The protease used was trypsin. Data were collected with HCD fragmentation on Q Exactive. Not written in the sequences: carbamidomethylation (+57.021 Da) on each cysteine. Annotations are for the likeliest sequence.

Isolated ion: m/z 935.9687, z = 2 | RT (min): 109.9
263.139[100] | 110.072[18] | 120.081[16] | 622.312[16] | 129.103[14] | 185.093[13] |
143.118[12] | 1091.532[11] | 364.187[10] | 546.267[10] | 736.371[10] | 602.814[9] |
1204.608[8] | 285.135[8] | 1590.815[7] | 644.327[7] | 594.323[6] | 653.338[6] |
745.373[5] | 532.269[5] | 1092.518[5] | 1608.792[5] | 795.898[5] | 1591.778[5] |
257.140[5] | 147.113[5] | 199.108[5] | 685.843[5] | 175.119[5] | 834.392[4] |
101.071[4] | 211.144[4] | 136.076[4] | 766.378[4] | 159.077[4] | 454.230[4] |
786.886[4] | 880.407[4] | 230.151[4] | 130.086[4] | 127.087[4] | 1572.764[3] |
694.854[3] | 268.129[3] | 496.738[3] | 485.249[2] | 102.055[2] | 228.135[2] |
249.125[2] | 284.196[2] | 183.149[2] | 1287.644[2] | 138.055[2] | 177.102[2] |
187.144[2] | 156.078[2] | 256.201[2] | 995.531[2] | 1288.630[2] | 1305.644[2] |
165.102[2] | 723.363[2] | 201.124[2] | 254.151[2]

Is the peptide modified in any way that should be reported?
The answer is no.

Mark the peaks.
y2 263.139; y3 364.187; b2 285.135; b4 485.249; b5 622.312; b7 834.392; b9^2 496.738; b10 1091.532; b10^2 546.267; b11 1204.608; b11^2 602.814; b12 1305.644; b12^2 653.338; b15 1608.792; b12-18 1287.644; b12-18^2 644.327; b13-18^2 694.854; b14-18^2 745.373; b15-18 1590.815; b15-18^2 795.898; a2 257.140; int(TG) 159.077; int(TP) 199.108; int(SI) 201.124; imm H 110.072; imm F 120.081

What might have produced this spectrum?
HFSIHPDTGVITTTTPF
Estimated probability: 99%
Lower-ranked matches: none

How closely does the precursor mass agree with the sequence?
The calculated m/z equals 935.9703; accordingly, the error equals -1.7 ppm.

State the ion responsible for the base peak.
m/z 263.139 is y2: the last 2 residues (PF), charge 1+.

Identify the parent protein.
Desmocollin-1 (DSC1, Q08554), residues 293 to 309.

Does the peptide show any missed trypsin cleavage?
No missed sites.